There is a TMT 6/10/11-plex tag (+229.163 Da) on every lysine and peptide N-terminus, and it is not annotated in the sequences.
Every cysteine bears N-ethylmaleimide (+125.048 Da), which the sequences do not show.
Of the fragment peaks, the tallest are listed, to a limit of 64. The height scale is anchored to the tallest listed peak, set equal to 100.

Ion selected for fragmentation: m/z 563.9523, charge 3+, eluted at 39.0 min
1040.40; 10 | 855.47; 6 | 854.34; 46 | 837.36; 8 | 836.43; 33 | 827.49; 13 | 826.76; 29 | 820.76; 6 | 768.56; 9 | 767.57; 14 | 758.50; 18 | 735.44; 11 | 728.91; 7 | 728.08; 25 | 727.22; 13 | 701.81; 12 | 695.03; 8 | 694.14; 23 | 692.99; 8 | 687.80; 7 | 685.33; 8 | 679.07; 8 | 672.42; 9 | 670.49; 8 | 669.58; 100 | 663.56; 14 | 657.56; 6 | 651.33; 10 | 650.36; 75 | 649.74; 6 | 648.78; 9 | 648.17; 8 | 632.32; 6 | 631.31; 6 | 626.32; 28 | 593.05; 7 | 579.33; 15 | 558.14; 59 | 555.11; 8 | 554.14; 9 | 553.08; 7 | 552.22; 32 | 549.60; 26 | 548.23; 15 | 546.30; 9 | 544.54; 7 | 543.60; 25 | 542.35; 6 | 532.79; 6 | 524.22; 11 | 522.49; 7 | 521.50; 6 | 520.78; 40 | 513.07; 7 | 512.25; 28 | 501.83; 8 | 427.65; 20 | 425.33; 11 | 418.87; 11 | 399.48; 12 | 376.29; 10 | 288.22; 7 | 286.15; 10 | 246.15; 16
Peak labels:
288.22 → y2
425.33 → y3
512.25 → y4
626.32 → y5
854.34 → y6
427.65 → y6 2+
1040.40 → y7
520.78 → y7 2+
579.33 → b3
650.36 → b4
836.43 → b5
532.79 → b6 2+
701.81 → b9 2+
758.50 → b10 2+
632.32 → b4-H2O
692.99 → b9-H2O 2+
418.87 → b5 2+ or y6-H2O 2+
558.14 → parent-H2O 3+
513.07 → y4 13C
651.33 → b4 13C
855.47 → y6 13C
Possible sequences: {"TFTAWCNSHLR": "99%"}
Error: +3.2 ppm; Explained intensity: 44%; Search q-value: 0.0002; Residues whose order the peaks leave open: T1-T3

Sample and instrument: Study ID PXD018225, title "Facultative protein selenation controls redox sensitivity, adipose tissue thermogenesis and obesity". The sample was taken from Mus musculus. The sample was digested using trypsin. Precursors were fragmented using CID; instrument: LTQ Orbitrap Velos. MS2 resolution: low (0.5 m/z tolerance).